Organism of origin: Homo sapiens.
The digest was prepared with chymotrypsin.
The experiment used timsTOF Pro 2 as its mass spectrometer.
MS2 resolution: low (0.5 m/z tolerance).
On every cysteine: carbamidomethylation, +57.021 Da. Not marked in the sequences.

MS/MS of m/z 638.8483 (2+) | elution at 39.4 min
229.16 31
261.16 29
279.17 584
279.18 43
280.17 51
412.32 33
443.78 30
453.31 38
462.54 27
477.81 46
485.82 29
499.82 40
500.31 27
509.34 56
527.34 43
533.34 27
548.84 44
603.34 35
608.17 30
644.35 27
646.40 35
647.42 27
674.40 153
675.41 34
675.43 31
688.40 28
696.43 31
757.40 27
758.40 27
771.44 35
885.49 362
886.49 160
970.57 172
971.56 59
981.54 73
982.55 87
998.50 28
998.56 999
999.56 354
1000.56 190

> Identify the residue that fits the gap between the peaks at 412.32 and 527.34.
The gap equals 115.02 and corresponds to aspartate (D), which has a residue mass of 115.03.

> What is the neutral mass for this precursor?
In daltons, 1275.682, from (m/z − 1.00728) × 2.

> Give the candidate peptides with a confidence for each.
#1 KLGLDFPNLPY, probability 0.99

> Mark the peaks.
261.16  y2-H2O
279.17  y2
412.32  b4
509.34  b5-H2O
527.34  b5
603.34  y5
646.40  a6
674.40  b6
675.41  b6 M+1
771.44  b7
885.49  b8
886.49  b8 M+1
970.57  a9
981.54  b9-NH3
998.56  b9
999.56  b9 M+1

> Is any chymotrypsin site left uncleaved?
After L2 and L4; 2 in total.

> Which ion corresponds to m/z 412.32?
The peak at m/z 412.32 is the ion b4, which here means the first 4 residues (KLGL), charge 1+.